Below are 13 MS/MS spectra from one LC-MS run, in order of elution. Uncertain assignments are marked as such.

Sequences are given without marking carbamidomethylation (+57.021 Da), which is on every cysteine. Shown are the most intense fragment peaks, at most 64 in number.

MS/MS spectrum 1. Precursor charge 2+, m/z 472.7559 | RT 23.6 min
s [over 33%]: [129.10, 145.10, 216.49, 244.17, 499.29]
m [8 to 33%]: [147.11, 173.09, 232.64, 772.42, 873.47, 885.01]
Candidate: ATSSVPSAPK (prob. 0.99)
Formula: C40H69N11O15; Mass error: -0.2 ppm; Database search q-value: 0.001
Peak assignments:
129.10  y_1-H2O
145.10  a_2
147.11  y_1
173.09  b_2
244.17  y_2
499.29  y_5
772.42  y_8
873.47  y_9

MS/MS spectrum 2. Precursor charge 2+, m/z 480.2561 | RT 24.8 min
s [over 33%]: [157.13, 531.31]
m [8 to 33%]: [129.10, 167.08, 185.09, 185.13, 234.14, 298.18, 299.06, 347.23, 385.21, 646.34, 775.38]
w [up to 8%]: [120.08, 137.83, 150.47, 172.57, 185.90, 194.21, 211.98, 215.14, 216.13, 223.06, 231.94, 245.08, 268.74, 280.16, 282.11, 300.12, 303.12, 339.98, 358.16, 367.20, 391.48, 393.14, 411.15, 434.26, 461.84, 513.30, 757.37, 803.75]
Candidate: ALEDPSLSK (prob. 0.99)
Formula: C41H70N10O16; Mass error: +0.5 ppm; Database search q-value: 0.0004
Peak assignments:
129.10  y_1-H2O
157.13  a_2
167.08  internal PS-H2O
185.09  internal PS
185.13  b_2
216.13  y_2-H2O
234.14  y_2
245.08  internal ED
280.16  internal PSL-H2O
282.11  internal DPS-H2O
298.18  internal PSL
300.12  internal DPS
347.23  y_3
385.21  internal PSLS
434.26  y_4
513.30  y_5-H2O
531.31  y_5
646.34  y_6
757.37  y_7-H2O
775.38  y_7

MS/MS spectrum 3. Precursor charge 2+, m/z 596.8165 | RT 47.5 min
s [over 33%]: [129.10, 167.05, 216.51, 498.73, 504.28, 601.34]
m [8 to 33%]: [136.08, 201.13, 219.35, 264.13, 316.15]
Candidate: LSDYIPPPYK (prob. 0.90)
Formula: C58H85N11O16; Mass error: +0.7 ppm; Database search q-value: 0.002
Peak assignments:
129.10  y_1-H2O
136.08  Imm-Y
201.13  b_2
316.15  b_3
504.28  y_4
601.34  y_5

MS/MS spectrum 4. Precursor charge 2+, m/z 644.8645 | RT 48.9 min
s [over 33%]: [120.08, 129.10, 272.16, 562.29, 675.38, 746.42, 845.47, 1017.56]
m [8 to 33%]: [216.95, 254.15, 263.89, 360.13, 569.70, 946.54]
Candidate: ASLATVALGTSAAR (prob. 0.90)
Formula: C54H97N17O19; Mass error: -0.2 ppm; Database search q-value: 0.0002
Peak assignments:
254.15  b_3-H2O
272.16  b_3
562.29  y_6
675.38  y_7
746.42  y_8
845.47  y_9
946.54  y_10
1017.56  y_11

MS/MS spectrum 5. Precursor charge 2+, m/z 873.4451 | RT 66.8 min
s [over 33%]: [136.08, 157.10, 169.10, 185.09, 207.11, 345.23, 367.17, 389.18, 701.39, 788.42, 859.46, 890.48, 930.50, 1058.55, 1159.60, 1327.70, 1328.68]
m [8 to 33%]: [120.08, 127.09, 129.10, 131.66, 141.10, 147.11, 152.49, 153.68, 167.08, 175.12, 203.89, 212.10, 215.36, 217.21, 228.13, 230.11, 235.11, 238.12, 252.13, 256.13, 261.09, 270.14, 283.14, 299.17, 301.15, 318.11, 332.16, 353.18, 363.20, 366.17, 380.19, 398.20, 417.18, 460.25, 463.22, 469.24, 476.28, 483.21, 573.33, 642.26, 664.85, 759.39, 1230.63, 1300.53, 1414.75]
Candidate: YAPSPATQAASPQLSTR (prob. 0.99)
Formula: C75H120N22O26; Mass error: +0.7 ppm; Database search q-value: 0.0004
Peak assignments:
136.08  Imm-Y
141.10  internal AP-CO
157.10  internal PS-CO
167.08  internal PS-H2O
169.10  internal AP
175.12  y_1
185.09  internal PS
207.11  a_2
212.10  internal TQ-H2O
230.11  internal TQ
235.11  b_2
238.12  internal APS-H2O
252.13  internal PAT-H2O
256.13  internal APS
270.14  internal PAT
332.16  b_3
353.18  internal APSP
363.20  y_3
398.20  internal PATQ
469.24  internal PATQA
476.28  y_4
701.39  y_6
788.42  y_7
859.46  y_8
930.50  y_9
1058.55  y_10
1159.60  y_11
1230.63  y_12
1327.70  y_13
1414.75  y_14

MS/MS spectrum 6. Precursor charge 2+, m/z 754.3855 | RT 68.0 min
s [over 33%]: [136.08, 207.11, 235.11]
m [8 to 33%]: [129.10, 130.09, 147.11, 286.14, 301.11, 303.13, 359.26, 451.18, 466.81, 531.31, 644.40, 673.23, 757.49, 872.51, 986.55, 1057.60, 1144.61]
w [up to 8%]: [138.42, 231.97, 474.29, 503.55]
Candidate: AYESANDLLGDIVK (prob. 0.99)
Formula: C66H106N16O24; Mass error: -0.1 ppm; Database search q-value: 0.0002
Peak assignments:
129.10  y_1-H2O
130.09  y_1-NH3
136.08  Imm-Y
147.11  y_1
207.11  a_2
235.11  b_2
286.14  internal LGD
301.11  internal AND
359.26  y_3
451.18  b_4
474.29  y_4
531.31  y_5
644.40  y_6
757.49  y_7
872.51  y_8
986.55  y_9
1057.60  y_10
1144.61  y_11

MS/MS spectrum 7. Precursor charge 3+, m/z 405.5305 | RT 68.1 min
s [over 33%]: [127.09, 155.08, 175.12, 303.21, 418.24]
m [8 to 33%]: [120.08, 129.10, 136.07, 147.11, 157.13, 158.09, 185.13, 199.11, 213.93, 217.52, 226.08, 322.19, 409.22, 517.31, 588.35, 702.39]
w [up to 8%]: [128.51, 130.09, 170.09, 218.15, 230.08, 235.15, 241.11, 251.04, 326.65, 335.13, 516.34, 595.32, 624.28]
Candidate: GPENDNAVDKR (prob. 0.99)
Formula: C48H79N17O20; Mass error: +0.8 ppm; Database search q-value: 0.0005
Peak assignments:
127.09  a_2
155.08  b_2
158.09  y_1-NH3
175.12  y_1
230.08  internal ND
303.21  y_2
418.24  y_3
517.31  y_4
588.35  y_5
702.39  y_6

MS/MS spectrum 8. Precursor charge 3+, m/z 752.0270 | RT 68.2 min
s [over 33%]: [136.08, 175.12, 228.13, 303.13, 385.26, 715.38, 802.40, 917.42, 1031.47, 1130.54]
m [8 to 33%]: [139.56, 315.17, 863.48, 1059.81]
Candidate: LNSISDMSYLVNDSSNEPLR (prob. 0.90)
Formula: C94H152N26O36S; Mass error: +0.4 ppm; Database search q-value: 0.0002
Peak assignments:
136.08  Imm-Y
175.12  y_1
228.13  b_2
315.17  b_3
385.26  y_3
715.38  y_6
802.40  y_7
917.42  y_8
1031.47  y_9
1130.54  y_10

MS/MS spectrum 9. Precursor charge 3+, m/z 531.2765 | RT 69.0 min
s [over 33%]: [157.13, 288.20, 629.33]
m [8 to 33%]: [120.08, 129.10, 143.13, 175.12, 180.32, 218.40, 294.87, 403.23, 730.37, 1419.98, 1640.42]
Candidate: AIQFTVMATPEDLR (prob. 0.90)
Formula: C70H114N18O22S; Mass error: +0.1 ppm; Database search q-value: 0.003
Peak assignments:
120.08  Imm-F
157.13  a_2
175.12  y_1
288.20  y_2
403.23  y_3
629.33  y_5
730.37  y_6

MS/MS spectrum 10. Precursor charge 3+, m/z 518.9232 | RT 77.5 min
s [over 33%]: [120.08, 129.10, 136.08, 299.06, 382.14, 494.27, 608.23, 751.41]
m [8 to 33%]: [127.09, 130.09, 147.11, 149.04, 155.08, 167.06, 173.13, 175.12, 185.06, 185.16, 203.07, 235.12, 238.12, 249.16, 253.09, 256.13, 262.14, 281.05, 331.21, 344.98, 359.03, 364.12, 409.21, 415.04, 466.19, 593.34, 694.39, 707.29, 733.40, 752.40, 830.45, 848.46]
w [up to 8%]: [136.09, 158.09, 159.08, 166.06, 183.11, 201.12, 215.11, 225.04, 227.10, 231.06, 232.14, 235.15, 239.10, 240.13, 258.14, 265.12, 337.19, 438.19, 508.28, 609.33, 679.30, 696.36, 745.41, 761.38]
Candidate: HDEPEVPGTVYVGR (prob. 0.99)
Formula: C68H103N19O23; Mass error: +0.2 ppm; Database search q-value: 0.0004
Peak assignments:
127.09  internal PG-CO
136.08  Imm-Y
155.08  internal PG
158.09  y_1-NH3
159.08  internal GT
173.13  internal TV-CO
175.12  y_1
183.11  internal TV-H2O
201.12  internal TV
215.11  y_2-NH3
227.10  internal EP
232.14  y_2
238.12  internal PGT-H2O
240.13  internal GTV-H2O
253.09  b_2
256.13  internal PGT
258.14  internal GTV
331.21  y_3
364.12  b_3-H2O
382.14  b_3
494.27  y_4
593.34  y_5
608.23  b_5
679.30  a_6
694.39  y_6
707.29  b_6
733.40  y_7-H2O
751.41  y_7
830.45  y_8-H2O
848.46  y_8

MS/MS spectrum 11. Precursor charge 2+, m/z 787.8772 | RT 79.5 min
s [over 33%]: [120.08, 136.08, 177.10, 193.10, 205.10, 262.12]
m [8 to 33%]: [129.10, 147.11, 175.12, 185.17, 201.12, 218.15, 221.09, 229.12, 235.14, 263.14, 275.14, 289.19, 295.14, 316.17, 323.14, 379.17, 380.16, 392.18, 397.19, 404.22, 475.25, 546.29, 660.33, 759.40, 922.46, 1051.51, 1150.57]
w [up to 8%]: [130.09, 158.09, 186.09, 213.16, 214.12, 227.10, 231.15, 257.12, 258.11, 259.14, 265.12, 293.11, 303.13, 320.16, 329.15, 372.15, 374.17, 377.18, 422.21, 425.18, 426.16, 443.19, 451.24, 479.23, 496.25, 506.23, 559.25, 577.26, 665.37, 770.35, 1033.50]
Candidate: GFGYVEYVNAADAAK (prob. 0.99)
Formula: C72H103N17O23; Mass error: -0.9 ppm; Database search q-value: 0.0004
Peak assignments:
120.08  Imm-F
129.10  y_1-H2O
130.09  y_1-NH3
136.08  Imm-Y
147.11  y_1
158.09  internal NA-CO
177.10  a_2
186.09  internal NA
193.10  internal GY-CO
201.12  y_2-NH3
205.10  b_2
214.12  internal VN
218.15  y_2
221.09  internal GY
229.12  internal VE
235.14  internal YV-CO
257.12  internal NAA
258.11  internal AAD
262.12  b_3
263.14  internal YV
265.12  internal EY-CO
289.19  y_3
293.11  internal EY
320.16  internal GYV
329.15  internal AADA
372.15  internal NAAD
374.17  internal YVE-H2O
377.18  internal YVN
392.18  internal YVE
397.19  a_4
404.22  y_4
425.18  b_4
475.25  y_5
506.23  b_5-H2O
546.29  y_6
660.33  y_7
759.40  y_8
922.46  y_9
1033.50  y_10-H2O
1051.51  y_10
1150.57  y_11

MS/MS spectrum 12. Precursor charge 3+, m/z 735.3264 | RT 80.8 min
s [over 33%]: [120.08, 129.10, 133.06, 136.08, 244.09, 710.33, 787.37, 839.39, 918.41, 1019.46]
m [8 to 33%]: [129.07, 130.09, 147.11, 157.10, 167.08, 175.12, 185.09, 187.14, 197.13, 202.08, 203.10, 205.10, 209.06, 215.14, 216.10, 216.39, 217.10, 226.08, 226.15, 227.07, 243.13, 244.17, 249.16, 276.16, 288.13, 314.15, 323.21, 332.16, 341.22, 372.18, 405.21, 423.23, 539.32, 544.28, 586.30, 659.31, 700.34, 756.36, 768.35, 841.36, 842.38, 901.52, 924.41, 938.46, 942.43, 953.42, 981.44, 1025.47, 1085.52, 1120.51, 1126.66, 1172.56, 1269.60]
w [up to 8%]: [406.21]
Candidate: DQPPKEEEMTTMSNYFTR (prob. 0.99)
Formula: C93H142N24O34S2; Mass error: +0.5 ppm; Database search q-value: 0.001
Peak assignments:
120.08  Imm-F
136.08  Imm-Y
175.12  y_1
216.10  a_2
226.08  b_2-H2O
227.07  b_2-NH3
244.09  b_2
276.16  y_2
323.21  internal PPK
406.21  y_3-NH3
423.23  y_3
586.30  y_4
700.34  y_5
710.33  internal PPKEEE
787.37  y_6
918.41  y_7
953.42  b_8
1019.46  y_8
1120.51  y_9

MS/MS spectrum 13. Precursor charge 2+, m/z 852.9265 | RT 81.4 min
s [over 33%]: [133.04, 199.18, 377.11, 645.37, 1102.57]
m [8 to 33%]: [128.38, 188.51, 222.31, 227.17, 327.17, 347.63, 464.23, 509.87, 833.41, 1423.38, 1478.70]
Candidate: ILCTDPATGMPYPLR (prob. 0.60); something else (prob. 0.40)
Peak assignments:
133.04  Imm-C(cam)
199.18  a_2
227.17  b_2
327.17  internal PATG
377.11  internal CTD
645.37  y_5
1102.57  y_10
1478.70  y_13

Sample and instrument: Species sampled: Aspergillus fumigatus CEA10. Recorded for this sample: strain: CEA10; extract: SDS buffer extract. Enzyme used for proteolysis: trypsin. Mass spectrometer used: Q Exactive HF.